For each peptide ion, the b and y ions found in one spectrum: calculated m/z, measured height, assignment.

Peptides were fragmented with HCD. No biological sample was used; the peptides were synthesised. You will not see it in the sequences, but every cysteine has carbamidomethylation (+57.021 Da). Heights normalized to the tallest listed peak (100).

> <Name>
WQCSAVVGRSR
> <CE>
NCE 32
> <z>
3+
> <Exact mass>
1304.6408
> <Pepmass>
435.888
Ion m/z, INTENSITY, annotation
496.2587, 100, y9++
560.2880, 62, y10++
416.2434, 25, y8++
372.7274, 8, y7++
175.1190, 6, y1+
337.2088, 6, y6++
574.3420, 6, y5+
287.6746, 4, y5++
315.1452, 4, b2+
475.2736, 4, y4+
262.1510, 3, y2+
673.4104, 3, y6+
831.4796, 3, y8+
418.2521, 1, y3+
744.4475, 1, y7+

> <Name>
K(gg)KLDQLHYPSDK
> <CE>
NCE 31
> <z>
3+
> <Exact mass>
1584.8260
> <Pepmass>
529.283
Ion m/z, INTENSITY, annotation
446.2245, 100, y4+
609.2878, 83, y5+
489.2800, 82, b7++
720.3675, 56, b11++
147.1128, 55, y1+
840.4938, 45, b6+
373.6770, 43, y6++
570.8116, 43, b8++
608.3038, 39, y10++
746.3468, 38, y6+
727.4097, 27, b5+
859.4308, 27, y7+
672.3513, 26, y11++
599.3511, 18, b4+
371.2401, 17, b2+
262.1397, 15, y2+
494.2484, 15, y8++
977.5527, 14, b7+
551.7618, 11, y9++
349.1718, 10, y3+
662.8541, 10, b10++
1140.6160, 8, b8+
430.2191, 7, y7++
484.3242, 6, b3+
420.7505, 5, b6++
364.2085, 4, b5++
619.3380, 4, b9++

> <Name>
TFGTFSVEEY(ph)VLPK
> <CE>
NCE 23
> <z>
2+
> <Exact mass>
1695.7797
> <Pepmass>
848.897
Ion m/z, INTENSITY, annotation
244.1656, 100, y2+
1143.5333, 91, y9+
957.4329, 52, y7+
1290.6018, 47, y10+
1448.6709, 34, y12+
249.1234, 32, b2+
1056.5013, 30, y8+
407.1925, 26, b4+
724.8391, 26, y12++
554.2609, 18, b5+
828.3903, 17, y6+
798.3733, 11, y13++
1453.6287, 11, b12+
306.1448, 10, b3+
357.2496, 10, y3+
699.3477, 10, y5+
1340.5447, 9, b11+
645.8045, 6, y10++

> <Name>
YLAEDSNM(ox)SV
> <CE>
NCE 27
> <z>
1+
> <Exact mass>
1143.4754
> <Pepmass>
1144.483
Ion m/z, INTENSITY, annotation
940.3717, 100, b8+
868.3353, 92, y8+
797.2982, 56, y7+
668.2556, 54, y6+
793.3363, 54, b7+
466.1966, 51, y4+
1027.4037, 50, b9+
592.2613, 45, b5+
352.1537, 41, y3+
553.2286, 39, y5+
679.2933, 31, b6+
277.1547, 27, b2+
477.2344, 17, b4+
348.1918, 15, b3+

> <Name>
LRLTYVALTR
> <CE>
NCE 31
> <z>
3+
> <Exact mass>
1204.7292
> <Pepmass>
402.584
Ion m/z, INTENSITY, annotation
460.2878, 100, y4+
647.3875, 59, b5+
389.2507, 40, y3+
276.1666, 21, y2+
484.3242, 20, b4+
175.1190, 15, y1+
559.3562, 15, y5+
746.4559, 10, b6+
270.1924, 4, b2+
817.4930, 4, b7+
195.1290, 2, y3++
383.2765, 2, b3+
242.6657, 1, b4++